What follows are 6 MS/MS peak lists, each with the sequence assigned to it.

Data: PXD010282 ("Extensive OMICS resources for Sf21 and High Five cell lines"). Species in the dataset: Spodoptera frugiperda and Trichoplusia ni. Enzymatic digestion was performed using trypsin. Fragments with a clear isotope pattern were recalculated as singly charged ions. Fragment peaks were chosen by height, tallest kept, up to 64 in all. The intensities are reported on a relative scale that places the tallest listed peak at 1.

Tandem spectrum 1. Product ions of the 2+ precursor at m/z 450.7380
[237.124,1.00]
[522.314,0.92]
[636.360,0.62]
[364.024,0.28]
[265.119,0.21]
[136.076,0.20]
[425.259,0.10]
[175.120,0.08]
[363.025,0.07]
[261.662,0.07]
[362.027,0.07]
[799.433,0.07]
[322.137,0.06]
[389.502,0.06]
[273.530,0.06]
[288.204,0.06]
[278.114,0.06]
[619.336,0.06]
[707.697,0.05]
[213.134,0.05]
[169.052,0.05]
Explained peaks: [(175.120, "y1"), (288.204, "y2"), (425.259, "y3"), (522.314, "y4"), (261.662, "y4^2"), (636.360, "y5"), (799.433, "y6"), (265.119, "b2"), (619.336, "y5-NH3"), (237.124, "a2"), (278.114, "int. YN"), (136.076, "Y immonium")]
Ranking:
#1 TYNPHLR (prob. 99%)
Molecular formula: C40H61N13O11
Explained intensity: 82%
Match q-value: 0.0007

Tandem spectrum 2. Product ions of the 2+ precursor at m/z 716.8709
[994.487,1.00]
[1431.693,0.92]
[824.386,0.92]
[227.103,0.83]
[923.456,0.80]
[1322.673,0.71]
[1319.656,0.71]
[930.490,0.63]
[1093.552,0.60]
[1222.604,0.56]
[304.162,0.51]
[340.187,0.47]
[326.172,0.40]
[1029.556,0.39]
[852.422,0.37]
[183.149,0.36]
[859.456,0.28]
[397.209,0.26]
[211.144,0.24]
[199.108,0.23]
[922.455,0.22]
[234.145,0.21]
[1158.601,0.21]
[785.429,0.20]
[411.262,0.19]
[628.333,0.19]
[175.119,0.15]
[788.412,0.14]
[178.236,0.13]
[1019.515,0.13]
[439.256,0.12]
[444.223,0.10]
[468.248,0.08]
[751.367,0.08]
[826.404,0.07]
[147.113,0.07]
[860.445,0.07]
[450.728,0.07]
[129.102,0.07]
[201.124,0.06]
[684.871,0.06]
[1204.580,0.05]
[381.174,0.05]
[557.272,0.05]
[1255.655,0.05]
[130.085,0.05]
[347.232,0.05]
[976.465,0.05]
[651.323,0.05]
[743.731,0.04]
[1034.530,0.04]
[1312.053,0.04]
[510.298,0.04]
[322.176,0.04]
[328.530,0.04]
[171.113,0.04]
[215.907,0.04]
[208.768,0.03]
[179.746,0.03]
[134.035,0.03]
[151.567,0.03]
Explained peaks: [(147.113, "y1"), (234.145, "y2"), (347.232, "y3"), (751.367, "y6"), (852.422, "y7"), (923.456, "y8"), (994.487, "y9"), (1093.552, "y10"), (1222.604, "y11"), (1319.656, "y12"), (211.144, "b2"), (340.187, "b3"), (439.256, "b4"), (510.298, "b5"), (129.102, "y1-H2O"), (130.085, "y1-NH3"), (788.412, "y7-CH4SO"), (859.456, "y8-CH4SO"), (930.490, "y9-CH4SO"), (976.465, "y9-H2O"), (1029.556, "y10-CH4SO"), (1158.601, "y11-CH4SO"), (1204.580, "y11-H2O"), (1255.655, "y12-CH4SO"), (651.323, "y12-H2O^2"), (322.176, "b3-H2O"), (183.149, "a2"), (411.262, "a4"), (684.871, "prec-CH4SO^2"), (171.113, "int. VA"), (199.108, "int. PE-CO"), (201.124, "int. LS"), (227.103, "int. PE"), (326.172, "int. PEV"), (397.209, "int. PEVA"), (468.248, "int. PEVAA")]
Ranking:
#1 LPEVAATM(+15.99)QELSK (prob. 99%)
Molecular formula: C61H105N15O22S
Explained intensity: 67%
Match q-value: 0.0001
Protein's organism: Trichoplusia ni

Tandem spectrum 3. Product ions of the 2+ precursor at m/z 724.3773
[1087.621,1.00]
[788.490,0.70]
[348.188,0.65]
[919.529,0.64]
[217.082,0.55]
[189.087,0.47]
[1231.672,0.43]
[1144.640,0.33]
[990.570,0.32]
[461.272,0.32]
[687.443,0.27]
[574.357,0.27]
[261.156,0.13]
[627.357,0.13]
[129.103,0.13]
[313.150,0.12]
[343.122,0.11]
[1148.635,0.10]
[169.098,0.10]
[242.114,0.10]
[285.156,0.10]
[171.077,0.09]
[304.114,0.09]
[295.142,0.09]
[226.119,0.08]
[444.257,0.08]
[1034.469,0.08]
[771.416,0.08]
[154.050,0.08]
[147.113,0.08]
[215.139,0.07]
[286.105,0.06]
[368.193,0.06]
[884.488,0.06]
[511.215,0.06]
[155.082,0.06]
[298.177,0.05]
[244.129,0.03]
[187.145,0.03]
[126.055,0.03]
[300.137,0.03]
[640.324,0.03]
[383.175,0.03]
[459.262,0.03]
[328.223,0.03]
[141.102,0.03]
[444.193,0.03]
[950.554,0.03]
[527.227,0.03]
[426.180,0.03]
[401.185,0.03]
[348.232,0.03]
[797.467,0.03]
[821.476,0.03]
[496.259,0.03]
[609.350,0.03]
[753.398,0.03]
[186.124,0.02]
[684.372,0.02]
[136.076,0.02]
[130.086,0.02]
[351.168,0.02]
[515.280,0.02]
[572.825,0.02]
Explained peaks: [(147.113, "y1"), (261.156, "y2"), (348.188, "y3"), (461.272, "y4"), (574.357, "y5"), (687.443, "y6"), (788.490, "y7"), (919.529, "y8"), (990.570, "y9"), (1087.621, "y10"), (1144.640, "y11"), (572.825, "y11^2"), (1231.672, "y12"), (217.082, "b2"), (304.114, "b3"), (129.103, "y1-H2O"), (130.086, "y1-NH3"), (244.129, "y2-NH3"), (286.105, "b3-H2O"), (343.122, "b4-H2O"), (511.215, "b6-H2O"), (189.087, "a2"), (141.102, "int. PA-CO"), (155.082, "int. GP"), (169.098, "int. PA"), (187.145, "int. TL-CO"), (215.139, "int. TL"), (226.119, "int. GPA"), (242.114, "int. SGP"), (300.137, "int. PAM"), (313.150, "int. SGPA"), (328.223, "int. TLL"), (401.185, "int. PAMT"), (459.262, "int. MTLL"), (627.357, "int. PAMTLL")]
Ranking:
#1 SESGPAMTLLISNK (prob. 99%)
Molecular formula: C61H106N16O22S
Explained intensity: 85%
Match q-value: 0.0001

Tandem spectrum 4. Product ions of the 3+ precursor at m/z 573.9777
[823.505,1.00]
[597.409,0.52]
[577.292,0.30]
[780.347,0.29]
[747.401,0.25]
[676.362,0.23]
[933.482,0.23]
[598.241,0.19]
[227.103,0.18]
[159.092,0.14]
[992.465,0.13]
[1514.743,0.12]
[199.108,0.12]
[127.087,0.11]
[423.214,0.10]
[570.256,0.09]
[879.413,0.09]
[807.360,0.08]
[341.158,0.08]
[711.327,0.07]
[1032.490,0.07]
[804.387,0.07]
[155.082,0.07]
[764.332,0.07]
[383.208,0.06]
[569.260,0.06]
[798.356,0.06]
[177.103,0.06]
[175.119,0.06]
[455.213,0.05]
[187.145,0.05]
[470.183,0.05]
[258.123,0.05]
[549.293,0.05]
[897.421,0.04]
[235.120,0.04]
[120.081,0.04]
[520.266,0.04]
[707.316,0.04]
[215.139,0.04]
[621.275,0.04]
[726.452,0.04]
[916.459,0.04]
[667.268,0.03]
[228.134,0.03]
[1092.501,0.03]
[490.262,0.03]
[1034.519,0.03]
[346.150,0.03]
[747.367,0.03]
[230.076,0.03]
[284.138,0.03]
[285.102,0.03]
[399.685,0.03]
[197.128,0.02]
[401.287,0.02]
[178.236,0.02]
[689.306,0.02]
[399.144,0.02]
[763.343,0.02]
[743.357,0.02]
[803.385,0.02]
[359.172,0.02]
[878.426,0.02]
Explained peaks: [(175.119, "y1"), (401.287, "y3"), (597.409, "y5"), (726.452, "y6"), (823.505, "y7"), (285.102, "b2"), (399.144, "b3"), (470.183, "b4"), (598.241, "b5"), (711.327, "b6"), (798.356, "b7"), (399.685, "b7^2"), (897.421, "b8"), (780.347, "b7-H2O"), (879.413, "b8-H2O"), (197.128, "int. VP"), (199.108, "int. PE-CO"), (227.103, "int. PE")]
Ranking:
#1 M(+15.99)HNAQLSVPEPVILR (prob. 99%)
Molecular formula: C75H126N22O22S
Explained intensity: 47%
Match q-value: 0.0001
Protein's organism: Trichoplusia ni

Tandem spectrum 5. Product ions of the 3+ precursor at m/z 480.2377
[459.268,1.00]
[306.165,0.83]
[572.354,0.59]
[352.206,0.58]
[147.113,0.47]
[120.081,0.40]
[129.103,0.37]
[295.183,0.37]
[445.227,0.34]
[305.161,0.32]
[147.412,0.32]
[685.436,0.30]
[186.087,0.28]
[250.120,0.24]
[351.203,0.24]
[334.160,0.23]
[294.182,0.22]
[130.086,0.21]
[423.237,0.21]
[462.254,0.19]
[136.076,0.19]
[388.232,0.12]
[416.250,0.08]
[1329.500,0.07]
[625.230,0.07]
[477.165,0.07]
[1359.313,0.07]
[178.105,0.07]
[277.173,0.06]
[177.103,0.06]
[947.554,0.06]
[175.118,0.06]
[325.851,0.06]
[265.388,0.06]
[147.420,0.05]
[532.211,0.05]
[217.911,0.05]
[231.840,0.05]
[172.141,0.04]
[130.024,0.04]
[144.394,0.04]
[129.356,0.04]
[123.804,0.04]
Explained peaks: [(175.118, "y1"), (388.232, "y3"), (459.268, "y4"), (572.354, "y5"), (685.436, "y6"), (625.230, "b5"), (250.120, "a2"), (477.165, "int. AM(+15.99)EE"), (136.076, "Y immonium")]
Ranking:
#1 NYAM(+15.99)EELIANVR (prob. 98%)
Molecular formula: C61H99N17O21S
Explained intensity: 29%
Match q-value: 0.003

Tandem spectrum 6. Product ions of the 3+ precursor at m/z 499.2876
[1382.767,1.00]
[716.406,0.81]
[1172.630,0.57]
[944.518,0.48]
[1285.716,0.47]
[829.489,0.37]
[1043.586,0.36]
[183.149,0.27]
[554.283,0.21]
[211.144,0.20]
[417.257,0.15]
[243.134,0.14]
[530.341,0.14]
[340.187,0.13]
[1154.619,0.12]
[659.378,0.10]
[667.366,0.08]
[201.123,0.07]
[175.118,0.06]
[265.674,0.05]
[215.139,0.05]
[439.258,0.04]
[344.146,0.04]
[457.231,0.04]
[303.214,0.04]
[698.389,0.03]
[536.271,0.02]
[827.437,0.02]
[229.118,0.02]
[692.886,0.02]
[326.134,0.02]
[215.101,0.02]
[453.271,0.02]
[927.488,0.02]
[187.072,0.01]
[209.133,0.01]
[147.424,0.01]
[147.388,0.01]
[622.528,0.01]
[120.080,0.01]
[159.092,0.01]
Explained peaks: [(175.118, "y1"), (303.214, "y2"), (417.257, "y3"), (209.133, "y3^2"), (530.341, "y4"), (265.674, "y4^2"), (659.378, "y5"), (716.406, "y6"), (829.489, "y7"), (944.518, "y8"), (1043.586, "y9"), (1172.630, "y10"), (1285.716, "y11"), (1382.767, "y12"), (211.144, "b2"), (453.271, "b4"), (667.366, "b6"), (698.389, "y6-H2O"), (927.488, "y8-NH3"), (1154.619, "y10-H2O"), (183.149, "a2"), (187.072, "int. GE"), (201.123, "int. EV-CO"), (215.101, "int. VD"), (215.139, "int. LE-CO"), (229.118, "int. EV"), (243.134, "int. LE"), (326.134, "int. EVD-H2O"), (340.187, "int. PLE"), (344.146, "int. EVD"), (439.258, "int. PLEV"), (457.231, "int. LEVD"), (554.283, "int. PLEVD")]
Ranking:
#1 LPLEVDIGEINKR (prob. 99%)
Molecular formula: C66H114N18O21
Explained intensity: 98%
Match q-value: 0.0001
Protein's organism: Trichoplusia ni